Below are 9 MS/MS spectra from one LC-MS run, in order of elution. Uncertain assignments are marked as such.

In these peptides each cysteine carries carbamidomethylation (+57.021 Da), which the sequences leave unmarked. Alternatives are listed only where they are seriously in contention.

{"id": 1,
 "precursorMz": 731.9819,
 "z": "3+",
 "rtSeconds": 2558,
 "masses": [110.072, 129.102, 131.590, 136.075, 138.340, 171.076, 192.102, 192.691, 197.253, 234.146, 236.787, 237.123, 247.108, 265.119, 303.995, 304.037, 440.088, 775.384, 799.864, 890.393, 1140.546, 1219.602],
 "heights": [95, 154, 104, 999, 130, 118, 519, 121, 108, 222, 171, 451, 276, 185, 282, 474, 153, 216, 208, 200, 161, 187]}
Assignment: YTESN(deam)NQESHIDFHQESK
Probability correct: 0.80
Alternative assignments: YTESNN(deam)QESHIDFHQESK - 0.05
Fragment matches, taking the likeliest candidate: 110.072 is imm. H, 129.102 is y1-H2O, 136.075 is imm. Y, 234.146 is y2, 237.123 is a2, 247.108 is b2-H2O, 265.119 is b2, 775.384 is y6, 799.864 is y13++, 890.393 is y7, 1140.546 is y9

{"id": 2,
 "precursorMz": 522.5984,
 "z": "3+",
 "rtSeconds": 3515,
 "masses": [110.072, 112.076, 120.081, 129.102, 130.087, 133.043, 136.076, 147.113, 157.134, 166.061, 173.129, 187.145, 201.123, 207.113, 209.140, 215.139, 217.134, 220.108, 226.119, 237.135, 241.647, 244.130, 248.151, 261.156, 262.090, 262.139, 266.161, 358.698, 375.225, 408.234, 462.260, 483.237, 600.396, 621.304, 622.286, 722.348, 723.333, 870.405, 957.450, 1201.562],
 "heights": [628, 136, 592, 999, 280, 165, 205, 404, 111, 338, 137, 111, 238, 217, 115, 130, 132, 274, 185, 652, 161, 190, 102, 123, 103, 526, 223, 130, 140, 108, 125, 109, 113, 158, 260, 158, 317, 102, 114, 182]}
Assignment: VHKPFSFTCSLN(deam)K
Probability correct: 0.95
Protein: Secreted protein (hcp, A0AAI8MNA1) | Location: 64-76
Fragment matches: 110.072 is imm. H, 120.081 is imm. F, 129.102 is y1-H2O, 130.087 is y1-NH3, 133.043 is imm. C(cam), 147.113 is y1, 173.129 is int(SL-CO), 201.123 is int(SL), 209.140 is a2, 237.135 is b2, 244.130 is y2-H2O, 262.139 is y2, 266.161 is int(HK), 375.225 is y3, 462.260 is y4, 622.286 is y5, 723.333 is y6, 870.405 is y7, 957.450 is y8, 1201.562 is y10

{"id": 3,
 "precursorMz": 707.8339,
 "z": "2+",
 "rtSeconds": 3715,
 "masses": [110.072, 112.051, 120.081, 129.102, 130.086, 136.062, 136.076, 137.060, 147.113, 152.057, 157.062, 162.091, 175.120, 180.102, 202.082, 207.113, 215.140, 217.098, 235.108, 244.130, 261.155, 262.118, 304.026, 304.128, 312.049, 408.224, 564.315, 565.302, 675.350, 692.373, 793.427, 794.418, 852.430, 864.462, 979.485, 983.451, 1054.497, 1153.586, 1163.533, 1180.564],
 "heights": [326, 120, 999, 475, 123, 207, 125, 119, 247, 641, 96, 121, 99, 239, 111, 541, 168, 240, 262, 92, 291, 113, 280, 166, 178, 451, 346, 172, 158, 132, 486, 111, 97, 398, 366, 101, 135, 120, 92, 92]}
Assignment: FSSNN(deam)ATQGVFNK
Probability correct: 0.98
Protein: Adenylylsulfate kinase (HCBAA847_0907, A0AAI8QGV6) | Location: 206-218
Fragment matches: 120.081 is imm. F, 129.102 is y1-H2O, 130.086 is y1-NH3, 147.113 is y1, 202.082 is int(SN), 207.113 is a2, 217.098 is b2-H2O, 235.108 is b2, 244.130 is y2-NH3, 261.155 is y2, 262.118 is int(FN), 304.128 is b3-H2O, 408.224 is y3, 564.315 is y5, 675.350 is y6-NH3, 692.373 is y6, 793.427 is y7, 864.462 is y8, 979.485 is y9, 1163.533 is y11-NH3, 1180.564 is y11

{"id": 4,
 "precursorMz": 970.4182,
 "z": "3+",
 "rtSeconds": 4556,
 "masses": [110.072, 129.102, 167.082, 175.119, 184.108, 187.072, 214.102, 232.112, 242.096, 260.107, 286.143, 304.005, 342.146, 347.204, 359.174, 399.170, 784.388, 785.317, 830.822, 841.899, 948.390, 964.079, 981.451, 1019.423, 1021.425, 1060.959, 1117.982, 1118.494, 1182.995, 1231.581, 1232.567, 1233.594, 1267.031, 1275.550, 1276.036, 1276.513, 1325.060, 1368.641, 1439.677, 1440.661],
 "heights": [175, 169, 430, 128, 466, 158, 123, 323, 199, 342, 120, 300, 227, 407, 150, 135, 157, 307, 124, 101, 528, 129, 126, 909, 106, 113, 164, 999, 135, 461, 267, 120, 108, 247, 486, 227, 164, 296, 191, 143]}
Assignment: QMVGEENCYDDKAHLVAYCYDATR selected as M+1
Probability correct: 0.98
Protein: Glycolate oxidase (glcD, A0AAI8MPB1) | Location: 12-35
Fragment matches: 110.072 is imm. H, 175.119 is y1, 187.072 is int(GE), 232.112 is a2, 242.096 is b2-H2O, 260.107 is b2, 342.146 is b3-NH3, 347.204 is y3, 359.174 is b3, 399.170 is b4-NH3, 784.388 is y13++, 785.317 is y6, 830.822 is b14-NH3++, 841.899 is y14++, 948.390 is y7, 964.079 is p-H2O+++, 1019.423 is y8, 1060.959 is y17++, 1117.982 is y18++, 1118.494 is y9, 1231.581 is y10, 1267.031 is y21-NH3++, 1275.550 is y21++, 1325.060 is y22++, 1368.641 is y11, 1439.677 is y12

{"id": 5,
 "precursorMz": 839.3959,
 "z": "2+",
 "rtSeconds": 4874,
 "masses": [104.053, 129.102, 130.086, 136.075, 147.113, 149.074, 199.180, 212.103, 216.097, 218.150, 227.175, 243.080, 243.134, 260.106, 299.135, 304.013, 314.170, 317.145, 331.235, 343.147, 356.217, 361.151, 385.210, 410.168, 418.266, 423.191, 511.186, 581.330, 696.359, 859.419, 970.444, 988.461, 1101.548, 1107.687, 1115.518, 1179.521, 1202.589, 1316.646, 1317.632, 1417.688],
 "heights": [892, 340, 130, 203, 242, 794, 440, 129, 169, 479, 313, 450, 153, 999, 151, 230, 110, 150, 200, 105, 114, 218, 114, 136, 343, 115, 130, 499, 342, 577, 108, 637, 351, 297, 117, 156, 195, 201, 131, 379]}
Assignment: MQTNTLEYDYSIAK selected as M+1
Probability correct: 0.99
Protein: cytochrome-c oxidase (fixN, A0AAI8MQD0) | Location: 1-14
Fragment matches: 104.053 is imm. M, 129.102 is y1-H2O, 130.086 is y1-NH3, 136.075 is imm. Y, 147.113 is y1, 216.097 is int(TN), 218.150 is y2, 243.080 is b2-NH3, 243.134 is int(LE), 260.106 is b2, 299.135 is int(TNT-H2O), 317.145 is int(TNT), 331.235 is y3, 343.147 is b3-H2O, 361.151 is b3, 418.266 is y4, 581.330 is y5, 696.359 is y6, 859.419 is y7, 970.444 is y8-H2O, 988.461 is y8, 1101.548 is y9, 1202.589 is y10, 1316.646 is y11, 1417.688 is y12

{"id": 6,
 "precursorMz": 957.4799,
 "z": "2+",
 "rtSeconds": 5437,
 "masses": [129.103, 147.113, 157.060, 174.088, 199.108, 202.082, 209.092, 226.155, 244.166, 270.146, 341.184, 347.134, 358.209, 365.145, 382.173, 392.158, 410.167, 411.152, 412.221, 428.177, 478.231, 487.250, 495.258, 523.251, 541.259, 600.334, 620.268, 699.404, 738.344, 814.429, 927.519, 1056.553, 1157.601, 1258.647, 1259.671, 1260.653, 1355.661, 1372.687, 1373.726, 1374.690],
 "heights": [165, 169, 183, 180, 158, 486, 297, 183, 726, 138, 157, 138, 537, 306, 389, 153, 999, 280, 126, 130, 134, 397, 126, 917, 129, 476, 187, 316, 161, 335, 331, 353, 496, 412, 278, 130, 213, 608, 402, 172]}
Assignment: EPSNLNTTELDVIENPK selected as M+1
Probability correct: 0.99
Protein: Lipoprotein (HCBAA847_2157, A0AAI8QI34) | Location: 163-179
Fragment matches: 129.103 is y1-H2O, 147.113 is y1, 174.088 is int(SN-CO), 199.108 is a2, 202.082 is int(SN), 209.092 is b2-H2O, 226.155 is y2-H2O, 244.166 is y2, 341.184 is y3-NH3, 358.209 is y3, 410.167 is b4-H2O, 411.152 is b4-NH3, 412.221 is int(PSNL), 428.177 is b4, 487.250 is y4, 523.251 is b5-H2O, 541.259 is b5, 600.334 is y5, 699.404 is y6, 738.344 is b7-H2O, 814.429 is y7, 927.519 is y8, 1056.553 is y9, 1157.601 is y10, 1258.647 is y11, 1355.661 is y12-NH3, 1372.687 is y12

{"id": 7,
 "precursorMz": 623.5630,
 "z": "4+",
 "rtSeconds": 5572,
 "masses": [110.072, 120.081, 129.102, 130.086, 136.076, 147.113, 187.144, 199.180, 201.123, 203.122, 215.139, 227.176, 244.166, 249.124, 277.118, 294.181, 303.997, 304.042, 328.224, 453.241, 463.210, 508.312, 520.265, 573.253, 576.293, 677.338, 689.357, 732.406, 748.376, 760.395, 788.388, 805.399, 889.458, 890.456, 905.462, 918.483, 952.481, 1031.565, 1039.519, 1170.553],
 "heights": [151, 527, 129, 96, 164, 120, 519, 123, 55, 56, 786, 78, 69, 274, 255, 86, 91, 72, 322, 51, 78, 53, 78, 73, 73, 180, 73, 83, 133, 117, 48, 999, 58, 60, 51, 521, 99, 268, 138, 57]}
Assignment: FEILHHQLNTSMSGYSHTLFK selected as M+1
Probability correct: 0.90
Fragment matches: 110.072 is imm. H, 120.081 is imm. F, 129.102 is y1-H2O, 130.086 is y1-NH3, 136.076 is imm. Y, 147.113 is y1, 249.124 is a2, 277.118 is b2, 294.181 is y2, 453.241 is b7++, 508.312 is y4, 520.265 is y9++, 732.406 is y6, 905.462 is b7, 952.481 is y8, 1039.519 is y9, 1170.553 is y10

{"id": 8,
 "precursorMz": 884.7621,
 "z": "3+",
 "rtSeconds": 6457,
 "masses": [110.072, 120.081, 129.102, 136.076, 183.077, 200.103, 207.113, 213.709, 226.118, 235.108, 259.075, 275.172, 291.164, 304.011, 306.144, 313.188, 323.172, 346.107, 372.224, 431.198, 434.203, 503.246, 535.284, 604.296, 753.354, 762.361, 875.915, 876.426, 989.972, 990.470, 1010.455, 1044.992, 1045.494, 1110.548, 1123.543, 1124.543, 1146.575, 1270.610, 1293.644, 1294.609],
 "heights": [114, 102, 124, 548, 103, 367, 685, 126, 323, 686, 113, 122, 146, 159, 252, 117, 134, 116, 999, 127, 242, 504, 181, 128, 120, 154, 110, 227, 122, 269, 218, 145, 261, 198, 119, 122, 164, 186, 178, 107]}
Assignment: AYAQIQN(deam)GSPTHLFIAADMSYPQK
Probability correct: 0.85
Protein: Molybdate ABC transporter, periplasmic molybdate-binding protein (modA, A0AAI8MMB2) | Location: 63-86
Fragment matches: 110.072 is imm. H, 120.081 is imm. F, 129.102 is y1-H2O, 136.076 is imm. Y, 200.103 is int(AQ), 207.113 is a2, 226.118 is int(PQ), 235.108 is b2, 275.172 is y2, 306.144 is b3, 313.188 is int(AQI), 372.224 is y3, 434.203 is b4, 535.284 is y4, 753.354 is y6, 1010.455 is y9, 1044.992 is y19-NH3++, 1045.494 is y19-NH3++ 13C, 1123.543 is y10, 1124.543 is y10 13C, 1270.610 is y11

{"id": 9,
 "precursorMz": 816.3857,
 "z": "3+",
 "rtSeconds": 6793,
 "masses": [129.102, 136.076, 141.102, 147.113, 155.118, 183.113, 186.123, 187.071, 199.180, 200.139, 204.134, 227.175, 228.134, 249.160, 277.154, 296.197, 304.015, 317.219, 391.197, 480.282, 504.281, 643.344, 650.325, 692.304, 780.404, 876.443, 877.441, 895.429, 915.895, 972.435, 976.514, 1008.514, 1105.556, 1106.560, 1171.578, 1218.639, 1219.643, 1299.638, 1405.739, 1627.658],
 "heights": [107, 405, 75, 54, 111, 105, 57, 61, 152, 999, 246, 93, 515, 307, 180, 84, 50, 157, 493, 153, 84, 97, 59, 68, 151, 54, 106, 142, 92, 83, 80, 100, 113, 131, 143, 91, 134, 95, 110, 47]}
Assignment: NIYILGEDDN(deam)GAYIDHYYLGK
Probability correct: 0.95
Protein: Multifunctional fusion protein (rpoB, A0ABN0B7Z4) | Location: 746-766
Fragment matches: 129.102 is y1-H2O, 136.076 is imm. Y, 147.113 is y1, 186.123 is y2-H2O, 187.071 is int(GE), 199.180 is int(IL-CO), 200.139 is a2, 204.134 is y2, 227.175 is int(IL), 228.134 is b2, 249.160 is int(IY-CO), 277.154 is int(IY), 317.219 is y3, 391.197 is b3, 480.282 is y4, 504.281 is b4, 643.344 is y5, 650.325 is y11++, 780.404 is y6, 895.429 is y7, 915.895 is y16++, 972.435 is y17++, 1008.514 is y8, 1171.578 is y9, 1299.638 is y11

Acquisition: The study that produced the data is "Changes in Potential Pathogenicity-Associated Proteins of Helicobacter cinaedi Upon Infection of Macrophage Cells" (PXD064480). Sample organism: Helicobacter cinaedi CCUG 18818 = ATCC BAA-847. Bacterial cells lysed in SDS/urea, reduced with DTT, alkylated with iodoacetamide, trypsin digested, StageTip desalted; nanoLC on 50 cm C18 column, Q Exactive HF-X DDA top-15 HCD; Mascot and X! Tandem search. Sample conditions: strain: ATCC BAA-847. Proteolysis was carried out with trypsin.